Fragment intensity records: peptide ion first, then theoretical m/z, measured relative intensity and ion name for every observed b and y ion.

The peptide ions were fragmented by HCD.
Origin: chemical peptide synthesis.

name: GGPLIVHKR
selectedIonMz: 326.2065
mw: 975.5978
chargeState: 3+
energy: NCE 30
mz	INTENSITY	Ion
115.050	28	b2
175.119	29	y1
212.103	2	b3
220.640	29	y3(2+)
270.174	33	y4(2+)
303.214	30	y2
326.716	48	y5(2+)
383.258	66	y6(2+)
431.785	14	y7(2+)
440.273	63	y3
539.341	100	y4
652.425	60	y5
765.509	23	y6

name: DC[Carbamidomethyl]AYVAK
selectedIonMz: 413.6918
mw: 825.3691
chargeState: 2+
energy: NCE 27
mz	INTENSITY	Ion
147.113	23	y1
218.150	52	y2
276.065	27	b2
317.218	26	y3
347.102	14	b3
356.178	10	y6(2+)
480.282	45	y4
510.165	5	b4
551.319	100	y5
711.349	6	y6

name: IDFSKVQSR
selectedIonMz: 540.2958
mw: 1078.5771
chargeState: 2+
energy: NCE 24
mz	INTENSITY	Ion
426.240	100	y7(2+)
483.754	50	y8(2+)
489.278	33	y4
704.405	17	y6

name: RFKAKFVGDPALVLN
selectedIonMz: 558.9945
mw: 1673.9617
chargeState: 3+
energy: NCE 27
mz	INTENSITY	Ion
133.061	39	y1
246.145	27	y2
345.213	2	y3
525.298	4	b9(2+)
609.343	21	b11(2+)
665.885	71	b12(2+)
715.419	100	b13(2+)
771.961	23	b14(2+)
877.541	1	b7
1049.589	2	b9